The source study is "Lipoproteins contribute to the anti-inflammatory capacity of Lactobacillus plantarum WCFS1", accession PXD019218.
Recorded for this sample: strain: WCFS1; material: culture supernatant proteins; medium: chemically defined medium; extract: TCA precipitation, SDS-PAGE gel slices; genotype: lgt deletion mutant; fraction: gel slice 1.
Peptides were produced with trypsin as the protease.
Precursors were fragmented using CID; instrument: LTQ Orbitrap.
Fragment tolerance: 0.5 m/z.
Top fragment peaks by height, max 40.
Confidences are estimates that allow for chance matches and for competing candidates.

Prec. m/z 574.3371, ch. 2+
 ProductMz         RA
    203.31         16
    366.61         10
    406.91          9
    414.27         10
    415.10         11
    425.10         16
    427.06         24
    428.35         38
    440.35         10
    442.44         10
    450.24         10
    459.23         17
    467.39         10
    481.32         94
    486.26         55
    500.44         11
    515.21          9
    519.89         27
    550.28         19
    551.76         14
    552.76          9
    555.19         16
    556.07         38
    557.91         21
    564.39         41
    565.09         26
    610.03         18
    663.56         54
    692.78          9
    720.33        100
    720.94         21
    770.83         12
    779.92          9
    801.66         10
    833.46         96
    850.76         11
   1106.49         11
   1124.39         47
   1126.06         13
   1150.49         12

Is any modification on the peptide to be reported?
No modification to report.

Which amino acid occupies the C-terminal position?
R (arginine).

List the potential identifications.
SVKIGINGFGR, probability 0.99

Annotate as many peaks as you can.
y(5)+ (550.28); y(6)+ +I (663.56); y(7)+ +G (720.33); y(8)+ +I (833.46); y(9)++ +K (481.32); b(4)+ (428.35); b(5)-H2O+ (467.39)

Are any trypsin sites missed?
The peptide has 1, after K3.

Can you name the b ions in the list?
b4.

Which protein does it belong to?
Glyceraldehyde-3-phosphate dehydrogenase (gapB, F9UM10), residues 2 to 12.

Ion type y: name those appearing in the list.
y5, y6, y7, y8 and y9.